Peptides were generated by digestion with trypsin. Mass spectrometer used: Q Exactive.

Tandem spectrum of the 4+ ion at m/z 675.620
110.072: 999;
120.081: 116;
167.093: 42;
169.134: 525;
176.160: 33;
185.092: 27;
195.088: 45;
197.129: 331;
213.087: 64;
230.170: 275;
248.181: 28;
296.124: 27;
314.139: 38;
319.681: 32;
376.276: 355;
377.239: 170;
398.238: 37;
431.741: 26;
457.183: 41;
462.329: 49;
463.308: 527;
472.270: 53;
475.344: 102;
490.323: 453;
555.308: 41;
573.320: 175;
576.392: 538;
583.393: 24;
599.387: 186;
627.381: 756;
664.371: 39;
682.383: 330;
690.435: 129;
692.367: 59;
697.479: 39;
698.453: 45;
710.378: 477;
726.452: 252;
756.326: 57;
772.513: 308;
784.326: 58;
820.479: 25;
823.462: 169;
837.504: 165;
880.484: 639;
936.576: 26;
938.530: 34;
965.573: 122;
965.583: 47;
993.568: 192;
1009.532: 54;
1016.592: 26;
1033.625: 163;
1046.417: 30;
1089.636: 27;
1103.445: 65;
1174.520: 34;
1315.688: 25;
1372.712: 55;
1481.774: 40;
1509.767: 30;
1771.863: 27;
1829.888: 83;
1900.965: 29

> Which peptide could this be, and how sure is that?
[+229.1629]-FLHVPDTFEGHFDGVPVISK[+229.1629]
P(correct): 0.99

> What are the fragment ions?
mz,ion
110.07,H immonium
120.08,F immonium
167.09,internal GH-CO
169.13,internal VP-CO
185.09,internal PD-CO
195.09,internal GH
197.13,internal VP
213.09,internal PD
230.17,cleaved tag
376.28,y1
377.24,b1
457.18,internal GHFD
462.33,a2
463.31,y2
490.32,b2
576.39,y3
599.39,a3
627.38,b3
698.45,a4
726.45,b4
772.51,y5
938.53,b6
1315.69,b9
1372.71,b10
1481.77,a11
1509.77,b11
1771.86,b13

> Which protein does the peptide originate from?
Inter-alpha-trypsin inhibitor heavy chain H2 (ITIH2, P19823), residues 223 to 242.

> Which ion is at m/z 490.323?
m/z 490.323 is assigned as b2, that is, the first 2 residues (FL), charge 1+.

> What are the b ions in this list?
b1, b2, b3, b4, b6, b9, b10, b11 and b13.

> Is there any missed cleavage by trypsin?
None present.